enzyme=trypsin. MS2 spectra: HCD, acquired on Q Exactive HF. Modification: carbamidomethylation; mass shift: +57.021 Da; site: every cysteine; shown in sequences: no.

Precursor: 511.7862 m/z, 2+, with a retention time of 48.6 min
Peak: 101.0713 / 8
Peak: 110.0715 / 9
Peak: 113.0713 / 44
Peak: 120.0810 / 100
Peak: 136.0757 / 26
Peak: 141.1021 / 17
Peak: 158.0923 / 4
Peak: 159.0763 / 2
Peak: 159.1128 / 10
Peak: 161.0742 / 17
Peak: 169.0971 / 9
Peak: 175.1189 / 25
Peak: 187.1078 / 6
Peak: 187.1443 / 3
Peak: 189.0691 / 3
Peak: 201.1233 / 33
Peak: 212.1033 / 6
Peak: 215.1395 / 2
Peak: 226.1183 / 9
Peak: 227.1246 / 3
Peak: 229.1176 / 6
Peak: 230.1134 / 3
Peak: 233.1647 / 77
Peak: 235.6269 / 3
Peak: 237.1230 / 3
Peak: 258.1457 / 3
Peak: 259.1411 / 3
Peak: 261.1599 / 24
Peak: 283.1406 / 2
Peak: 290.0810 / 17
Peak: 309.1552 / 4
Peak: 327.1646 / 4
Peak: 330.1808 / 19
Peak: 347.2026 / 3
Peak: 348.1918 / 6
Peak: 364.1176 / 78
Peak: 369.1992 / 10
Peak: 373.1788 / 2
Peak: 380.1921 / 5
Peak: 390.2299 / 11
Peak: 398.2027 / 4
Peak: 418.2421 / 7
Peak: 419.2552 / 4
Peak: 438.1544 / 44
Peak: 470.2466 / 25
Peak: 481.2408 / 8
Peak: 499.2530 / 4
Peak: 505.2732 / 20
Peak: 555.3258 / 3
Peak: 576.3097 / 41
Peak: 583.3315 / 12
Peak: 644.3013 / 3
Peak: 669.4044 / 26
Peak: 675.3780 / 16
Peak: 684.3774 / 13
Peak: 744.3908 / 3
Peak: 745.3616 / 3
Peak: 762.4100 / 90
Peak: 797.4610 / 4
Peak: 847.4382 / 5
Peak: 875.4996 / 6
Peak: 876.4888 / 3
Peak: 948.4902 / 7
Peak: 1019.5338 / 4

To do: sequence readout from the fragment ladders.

With m/z 511.7862 and charge 2+, the precursor has a neutral mass of 1021.558 Da.

The y series is read from the C-terminus and starts from water plus a proton (19.018):
y1 175.1189: +156.1011 = R
y3 347.2026: +172.0837 = a gap that may be A + T (this step gives no order)
y4 418.2421: +71.0395 = A
y5 505.2732: +87.0311 = S
y6 576.3097: +71.0365 = A
y7 675.3780: +99.0683 = V
y8 762.4100: +87.0320 = S
y9 875.4996: +113.0896 = L/I
From the last y ion up to MH+: 147.07 = F

Reading the b ions from the N-terminus, with a proton (1.007) as the start:
b2 261.1599: +260.1526 = a gap that may be F + L/I (this step gives no order)
b3 348.1918: +87.0319 = S

Putting the steps together: FLSVASA<gap 172.0837>R. This is not a full sequence. L is written for L/I.

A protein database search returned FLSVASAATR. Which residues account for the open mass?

- AT: calculated 172.085, observed 172.0837
The peptide's calculated mass is 1021.556 Da.

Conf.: 99%
Peak annotations:
- imm F, 120.0810
- y8, 762.4100
- a2, 233.1647
- y6, 576.3097
- internal LS, 201.1233
- y1, 175.1189
- b2, 261.1599
- y5, 505.2732
- b3-H2O, 330.1808
- y7, 675.3780
- internal SV-CO, 159.1128
- internal SV-H2O, 169.0971
- y4, 418.2421
- internal ASA-H2O, 212.1033
- b3, 348.1918
- y9, 875.4996
- internal SV, 187.1078
- y1-NH3, 158.0923
- y2-NH3, 259.1411
- y3, 347.2026
- internal ASA, 230.1134
- internal SVA, 258.1457
- internal AS, 159.0763